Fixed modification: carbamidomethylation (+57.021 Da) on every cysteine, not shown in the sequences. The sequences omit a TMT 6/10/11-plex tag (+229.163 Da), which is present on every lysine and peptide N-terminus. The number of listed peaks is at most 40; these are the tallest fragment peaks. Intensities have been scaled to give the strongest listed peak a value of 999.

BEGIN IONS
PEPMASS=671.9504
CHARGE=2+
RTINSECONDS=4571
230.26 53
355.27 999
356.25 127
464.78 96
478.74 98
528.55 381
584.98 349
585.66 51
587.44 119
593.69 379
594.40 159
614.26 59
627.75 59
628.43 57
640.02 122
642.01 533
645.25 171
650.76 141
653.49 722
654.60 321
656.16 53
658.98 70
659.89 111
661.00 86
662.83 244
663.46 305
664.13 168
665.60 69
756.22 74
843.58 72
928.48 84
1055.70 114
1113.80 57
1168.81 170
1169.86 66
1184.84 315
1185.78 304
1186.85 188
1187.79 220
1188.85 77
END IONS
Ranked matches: {"KQQLVLR": "98%"}
Matched intensity: 21% | Taxon: Homo sapiens | Precursor neutral mass: 1341.886 Da | Residues whose order the peaks leave open: none
Annotation: y5 (628.43); b1 (587.44); b3 (843.58); b4^2 (478.74); b5 (1055.70); b5^2 (528.55); b6 (1168.81); b6^2 (584.98); precursor-H2O^2 (662.83); b6+i (1169.86)

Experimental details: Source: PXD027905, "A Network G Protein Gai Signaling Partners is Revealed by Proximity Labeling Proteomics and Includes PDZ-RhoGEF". Species: Homo sapiens. For digestion, trypsin was used. Data were collected with CID fragmentation on Orbitrap Fusion. Fragment tolerance: 0.5 m/z.